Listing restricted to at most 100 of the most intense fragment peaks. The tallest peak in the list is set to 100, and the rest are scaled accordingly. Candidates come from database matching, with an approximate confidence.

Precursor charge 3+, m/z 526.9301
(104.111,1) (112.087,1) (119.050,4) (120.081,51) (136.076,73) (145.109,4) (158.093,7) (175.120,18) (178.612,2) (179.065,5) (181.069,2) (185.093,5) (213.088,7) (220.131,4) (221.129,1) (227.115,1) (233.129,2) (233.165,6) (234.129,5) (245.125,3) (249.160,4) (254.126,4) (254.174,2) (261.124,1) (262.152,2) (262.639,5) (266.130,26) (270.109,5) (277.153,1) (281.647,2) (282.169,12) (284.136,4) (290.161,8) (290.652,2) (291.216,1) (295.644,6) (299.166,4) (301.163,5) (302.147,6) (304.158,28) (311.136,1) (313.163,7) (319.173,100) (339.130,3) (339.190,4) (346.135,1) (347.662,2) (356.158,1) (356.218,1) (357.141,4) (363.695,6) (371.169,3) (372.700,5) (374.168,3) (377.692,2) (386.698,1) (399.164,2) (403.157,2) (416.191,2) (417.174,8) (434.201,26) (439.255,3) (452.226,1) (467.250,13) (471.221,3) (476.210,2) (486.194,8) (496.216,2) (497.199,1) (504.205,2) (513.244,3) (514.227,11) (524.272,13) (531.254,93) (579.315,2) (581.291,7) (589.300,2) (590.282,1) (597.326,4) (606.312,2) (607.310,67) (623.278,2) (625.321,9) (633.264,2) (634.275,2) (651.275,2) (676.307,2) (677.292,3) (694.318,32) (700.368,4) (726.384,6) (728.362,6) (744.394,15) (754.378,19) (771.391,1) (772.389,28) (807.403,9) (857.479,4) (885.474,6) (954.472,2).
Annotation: {"112.09": "immonium R-NH3", "120.08": "immonium F", "136.08": "immonium Y", "145.11": "whole tag", "158.09": "y1-NH3", "175.12": "y1", "185.09": "int PD-CO", "213.09": "int PD", "233.13": "int YP-CO", "234.13": "b3²⁺", "245.13": "y2-NH3", "254.13": "b4-NH3²⁺", "254.17": "a1", "261.12": "int YP", "262.15": "y2", "262.64": "b4²⁺", "266.13": "y5²⁺", "270.11": "int PDG", "282.17": "b1", "301.16": "y3-H2O", "302.15": "y3-NH3", "304.16": "b5-H2O²⁺", "313.16": "b5²⁺", "319.17": "y3", "339.19": "b2", "347.66": "y6²⁺", "357.14": "int PDGS", "377.69": "b6-H2O²⁺", "386.70": "b6²⁺", "416.19": "y4-H2O", "417.17": "y4-NH3", "434.20": "y4", "439.26": "a3", "467.25": "b3", "513.24": "y5-H2O", "514.23": "y5-NH3", "524.27": "b4", "531.25": "y5", "597.33": "a5", "607.31": "b5-H2O", "625.32": "b5", "676.31": "y6-H2O", "677.29": "y6-NH3", "694.32": "y6", "744.39": "a6", "754.38": "b6-H2O", "772.39": "b6", "807.40": "y7", "857.48": "a7", "885.47": "b7", "954.47": "y8"}
Peptide call: (+144.10)-HGQGTFIYPDGSR [99%]
Mods: an iTRAQ 4-plex tag on the N-terminus; Mass error: -1.5 ppm; Matched intensity: 84%; Source protein: Radial spoke head 1 homolog (Rsph1, Q8VIG3); Location: 77-89; Precursor neutral mass: 1577.768 Da

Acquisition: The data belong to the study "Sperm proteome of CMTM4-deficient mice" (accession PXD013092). The sample was obtained from Mus musculus. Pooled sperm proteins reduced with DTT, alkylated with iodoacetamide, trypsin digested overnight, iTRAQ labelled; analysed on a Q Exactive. Peptides were produced with trypsin as the protease. Acquisition was done on Q Exactive.